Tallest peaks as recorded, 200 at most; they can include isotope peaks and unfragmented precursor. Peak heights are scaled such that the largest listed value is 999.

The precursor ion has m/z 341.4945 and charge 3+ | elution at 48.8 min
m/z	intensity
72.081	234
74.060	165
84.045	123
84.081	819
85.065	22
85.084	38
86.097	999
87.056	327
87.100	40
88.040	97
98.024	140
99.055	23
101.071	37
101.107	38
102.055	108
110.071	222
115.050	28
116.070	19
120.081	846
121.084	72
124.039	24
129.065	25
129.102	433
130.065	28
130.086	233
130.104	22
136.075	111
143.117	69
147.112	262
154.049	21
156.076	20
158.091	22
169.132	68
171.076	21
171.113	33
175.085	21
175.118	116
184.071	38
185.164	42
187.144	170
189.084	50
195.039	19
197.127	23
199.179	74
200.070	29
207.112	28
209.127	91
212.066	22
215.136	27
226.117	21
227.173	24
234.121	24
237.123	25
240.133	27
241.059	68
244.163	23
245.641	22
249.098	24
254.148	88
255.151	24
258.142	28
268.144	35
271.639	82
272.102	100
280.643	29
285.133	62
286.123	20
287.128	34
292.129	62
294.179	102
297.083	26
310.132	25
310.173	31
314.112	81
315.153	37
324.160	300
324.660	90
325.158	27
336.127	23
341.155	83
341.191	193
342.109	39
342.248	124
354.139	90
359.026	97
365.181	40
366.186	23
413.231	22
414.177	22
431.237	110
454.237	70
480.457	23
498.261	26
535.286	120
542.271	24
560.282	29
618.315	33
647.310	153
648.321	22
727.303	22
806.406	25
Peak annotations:
147.112 y1
74.060 y1^2
294.179 y2
431.237 y3
560.282 y4
280.643 y4^2
647.310 y5
324.160 y5^2
129.102 y1-18
130.086 y1-17
542.271 y4-18
271.639 y4-18^2
315.153 y5-18^2
212.066 b2-17
87.056 a1
336.127 int. SEH-18
354.139 int. SEH
414.177 int. EHF
84.045 E-18 immonium
84.081 K-17 immonium
101.107 K immonium
102.055 E immonium
110.071 H immonium
120.081 F immonium
85.084 K-17 immonium 13C
121.084 F immonium 13C
130.104 y1-18 13C
324.660 y5^2 13C
Proposed peptide: NNFSEHFK
ID confidence: 0.99
Modifications: none | Monoisotopic mass: 1021.4617 Da | Mass error: -0.1 ppm | Bonds covered: 5 of 7 | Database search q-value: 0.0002 | Taxon: Saccharomyces cerevisiae | Measured neutral mass: 1021.462 Da

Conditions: Species sampled: Saccharomyces cerevisiae. Recorded for this sample: material: whole cell lysate, affinity pulldown eluate; medium: YPD; time: mid-exponential phase. Cleaved with trypsin. Measured on Q Exactive.